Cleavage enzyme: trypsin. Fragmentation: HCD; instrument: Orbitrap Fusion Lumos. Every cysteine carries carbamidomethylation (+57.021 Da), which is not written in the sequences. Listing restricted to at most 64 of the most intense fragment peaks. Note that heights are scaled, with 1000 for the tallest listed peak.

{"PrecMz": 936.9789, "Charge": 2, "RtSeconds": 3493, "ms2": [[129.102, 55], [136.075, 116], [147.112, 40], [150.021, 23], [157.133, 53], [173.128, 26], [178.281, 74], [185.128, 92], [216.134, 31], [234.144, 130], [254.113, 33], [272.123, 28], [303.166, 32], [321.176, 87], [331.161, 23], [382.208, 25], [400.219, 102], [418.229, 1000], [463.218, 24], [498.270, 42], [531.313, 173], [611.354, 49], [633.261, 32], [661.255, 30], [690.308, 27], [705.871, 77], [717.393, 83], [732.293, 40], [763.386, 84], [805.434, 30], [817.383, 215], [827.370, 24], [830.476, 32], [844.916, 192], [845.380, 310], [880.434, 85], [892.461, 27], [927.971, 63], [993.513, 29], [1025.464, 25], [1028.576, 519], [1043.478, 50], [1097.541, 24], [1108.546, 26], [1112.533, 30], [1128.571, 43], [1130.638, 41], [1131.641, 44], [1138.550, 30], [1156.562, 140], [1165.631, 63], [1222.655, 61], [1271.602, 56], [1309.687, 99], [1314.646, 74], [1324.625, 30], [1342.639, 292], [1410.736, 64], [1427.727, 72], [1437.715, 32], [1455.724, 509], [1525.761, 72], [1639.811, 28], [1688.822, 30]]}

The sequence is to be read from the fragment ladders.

In neutral form, the 2+ precursor at m/z 936.9789 has a mass of 1871.943 Da.

The y-ion series, read from the C-terminus, with a start of 19.018 (water plus a proton):
y1 147.112: +128.094 = K
y2 234.144: +87.032 = S
y3 321.176: +87.032 = S
y4 418.229: +97.053 = P
y5 531.313: +113.084 = L/I
y6 717.393: +186.080 = W
y7 830.476: +113.083 = L/I
y9 1028.576: +198.100 = tentatively P + T, order unknown
y10 1165.631: +137.055 = H
y11 1222.655: +57.024 = G
y12 1309.687: +87.032 = S
y13 1410.736: +101.049 = T
y14 1525.761: +115.025 = D
y15 1688.822: +163.061 = Y
Subtracting the last y ion from MH+: 184.13 = tentatively A + L/I, order unknown

b series, read from the N-terminus, beginning at a proton (1.007):
b2 185.128: +184.121 = tentatively A + L/I, order unknown
b4 463.218: +278.090 = tentatively D + Y, or F + M, or M + M(+15.99), order unknown
b? 845.380: +382.162 = a gap that this step does not resolve
b? 1043.478: +198.098 = tentatively P + T, order unknown
b? 1156.562: +113.084 = L/I
b? 1342.639: +186.077 = W
b? 1455.724: +113.085 = L/I
b? 1639.811: +184.087 = tentatively P + S, order unknown
Going from the last b ion to the whole peptide (MH+ minus water): 215.13 = tentatively K + S, order unknown

Result: (184.121 Da)YDTSGH(198.098 Da)LWLPSSK, incomplete where a mass is shown. Leu and Ile weigh the same, so both are written L.

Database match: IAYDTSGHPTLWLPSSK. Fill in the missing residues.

IA weighs 184.121, for the gap of 184.121.
PT weighs 198.100, for the gap of 198.098.
Whole peptide: calculated 1871.942 Da, measured 1871.943.

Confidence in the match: 99%
Fragment ions:
m/z 129.102: y1-H2O
m/z 136.075: imm. Y
m/z 147.112: y1
m/z 157.133: a2
m/z 185.128: b2
m/z 216.134: y2-H2O
m/z 234.144: y2
m/z 254.113: int PSS-H2O
m/z 272.123: int PSS
m/z 303.166: y3-H2O
m/z 321.176: y3
m/z 400.219: y4-H2O
m/z 418.229: y4
m/z 463.218: b4
m/z 498.270: int PTLW
m/z 531.313: y5
m/z 611.354: int PTLWL
m/z 690.308: b7-H2O
m/z 705.871: y13^2
m/z 717.393: y6
m/z 763.386: y14^2
m/z 817.383: a8
m/z 827.370: b8-H2O
m/z 830.476: y7
m/z 844.916: y15^2
m/z 845.380: b8
m/z 880.434: y16^2
m/z 927.971: p-H2O^2
m/z 1025.464: b10-H2O
m/z 1028.576: y9
m/z 1043.478: b10
m/z 1128.571: a11
m/z 1138.550: b11-H2O
m/z 1156.562: b11
m/z 1165.631: y10
m/z 1222.655: y11
m/z 1309.687: y12
m/z 1314.646: a12
m/z 1324.625: b12-H2O
m/z 1342.639: b12
m/z 1410.736: y13
m/z 1427.727: a13
m/z 1437.715: b13-H2O
m/z 1455.724: b13
m/z 1525.761: y14
m/z 1639.811: b15
m/z 1688.822: y15